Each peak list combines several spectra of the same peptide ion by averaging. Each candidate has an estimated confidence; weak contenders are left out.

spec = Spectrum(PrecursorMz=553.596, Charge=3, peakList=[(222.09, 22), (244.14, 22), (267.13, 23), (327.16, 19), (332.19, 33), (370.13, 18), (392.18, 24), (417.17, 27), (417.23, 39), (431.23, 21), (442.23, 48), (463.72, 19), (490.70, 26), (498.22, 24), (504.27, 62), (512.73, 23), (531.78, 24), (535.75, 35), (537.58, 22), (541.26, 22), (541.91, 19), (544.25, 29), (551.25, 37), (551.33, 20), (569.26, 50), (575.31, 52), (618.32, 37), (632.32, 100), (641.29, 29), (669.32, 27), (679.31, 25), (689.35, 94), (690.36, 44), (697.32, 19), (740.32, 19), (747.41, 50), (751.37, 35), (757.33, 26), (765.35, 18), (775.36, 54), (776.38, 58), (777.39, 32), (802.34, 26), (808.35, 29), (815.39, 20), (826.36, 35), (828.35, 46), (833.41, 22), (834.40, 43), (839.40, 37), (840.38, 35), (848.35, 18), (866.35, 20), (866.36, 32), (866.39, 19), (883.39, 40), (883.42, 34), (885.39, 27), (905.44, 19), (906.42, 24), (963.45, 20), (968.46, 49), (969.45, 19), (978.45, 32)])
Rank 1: EDRPAQEGSGGASLER (confidence 99%)
Molecular formula: C65H107N23O28
Calculated monoisotopic mass: 1657.7656 Da
Matched intensity: 42%
Backbone bonds with an ion: 11 of 15
Residues the ladder does not order: D2-P4, L14-R16
Matched peaks:
y3 +LER: 417.23
y4 +S: 504.27
y5 +A: 575.31
y6 +G: 632.32
y7 +G: 689.35
y8 +S: 776.38
y9 +G: 833.41
y15 2+: 765.35
b4: 498.22
b5 +A: 569.26
b6 +Q: 697.32
b7 +E: 826.36
b8 +G: 883.39
y9-H2O: 815.39
b5-H2O: 551.25
b6-H2O: 679.31
b7-H2O: 808.35
b8-NH3: 866.36
a5: 541.26
a6: 669.32
y7 13C: 690.36
y8 13C: 777.39

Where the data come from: Sample from Zea mays. Fragmentation technique: CID.